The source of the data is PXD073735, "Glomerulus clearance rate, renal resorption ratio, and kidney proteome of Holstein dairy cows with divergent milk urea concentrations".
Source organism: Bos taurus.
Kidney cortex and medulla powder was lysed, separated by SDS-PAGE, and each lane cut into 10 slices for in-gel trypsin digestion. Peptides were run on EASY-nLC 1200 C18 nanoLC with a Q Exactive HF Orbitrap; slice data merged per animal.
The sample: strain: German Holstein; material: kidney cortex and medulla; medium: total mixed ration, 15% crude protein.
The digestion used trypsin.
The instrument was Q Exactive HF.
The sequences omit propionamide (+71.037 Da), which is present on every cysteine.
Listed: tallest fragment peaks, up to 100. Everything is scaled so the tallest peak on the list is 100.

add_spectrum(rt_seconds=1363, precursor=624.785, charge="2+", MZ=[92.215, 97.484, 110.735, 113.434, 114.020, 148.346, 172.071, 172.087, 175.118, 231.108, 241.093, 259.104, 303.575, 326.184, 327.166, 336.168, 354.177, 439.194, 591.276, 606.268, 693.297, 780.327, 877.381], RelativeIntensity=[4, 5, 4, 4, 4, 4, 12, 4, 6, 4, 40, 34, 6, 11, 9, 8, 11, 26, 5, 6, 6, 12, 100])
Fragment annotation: y1 +R 175.118; y5 606.268; y6 +S 693.297; y7 +S 780.327; y8 +P 877.381; y8^2+ 439.194; b2 +GN 172.071; b3 +S 259.104; b3-H2O 241.093; b4-H2O 354.177; a3 231.108
Peptide call: GNSLPSSGEACR (confidence 0.99)
Mods: only the fixed ones
Chemical formula: C48H81N17O20S
Intensity explained: 79%
Protein match: N-alpha-acetyltransferase 10 (NAA10, Q2KI14)
Location: 184-195
Precursor neutral mass: 1247.555 Da